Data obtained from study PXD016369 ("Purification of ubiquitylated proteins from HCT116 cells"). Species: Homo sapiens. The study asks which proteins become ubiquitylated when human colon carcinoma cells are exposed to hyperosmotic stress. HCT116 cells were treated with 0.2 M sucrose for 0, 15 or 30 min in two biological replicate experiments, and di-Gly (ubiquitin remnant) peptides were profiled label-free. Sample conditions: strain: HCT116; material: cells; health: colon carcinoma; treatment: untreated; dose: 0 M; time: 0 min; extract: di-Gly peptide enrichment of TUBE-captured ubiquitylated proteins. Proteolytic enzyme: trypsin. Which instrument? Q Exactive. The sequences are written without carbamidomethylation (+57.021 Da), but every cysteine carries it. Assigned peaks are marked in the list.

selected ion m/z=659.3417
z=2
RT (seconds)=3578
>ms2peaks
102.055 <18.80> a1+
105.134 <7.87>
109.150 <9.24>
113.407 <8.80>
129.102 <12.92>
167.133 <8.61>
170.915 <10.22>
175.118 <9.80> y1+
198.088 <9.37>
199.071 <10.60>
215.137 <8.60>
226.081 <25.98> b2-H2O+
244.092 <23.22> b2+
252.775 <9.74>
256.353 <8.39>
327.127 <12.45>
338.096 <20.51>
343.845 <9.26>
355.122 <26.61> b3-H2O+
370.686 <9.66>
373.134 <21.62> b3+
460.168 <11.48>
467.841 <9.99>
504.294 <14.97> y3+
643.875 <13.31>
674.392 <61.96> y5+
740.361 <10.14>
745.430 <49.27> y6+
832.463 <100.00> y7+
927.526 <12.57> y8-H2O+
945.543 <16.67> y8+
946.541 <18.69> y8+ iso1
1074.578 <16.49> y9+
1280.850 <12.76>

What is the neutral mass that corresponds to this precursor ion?
Evaluating 2 × (m/z − 1.00728) gives 1316.669 Da.

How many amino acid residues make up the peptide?
It contains 11 residues.

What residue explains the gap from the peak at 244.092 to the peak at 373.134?
Difference 129.042, in line with glutamate (E) (residue mass 129.043).

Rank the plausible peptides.
ENELSAGLSK[GG]R
Match confidence: near certain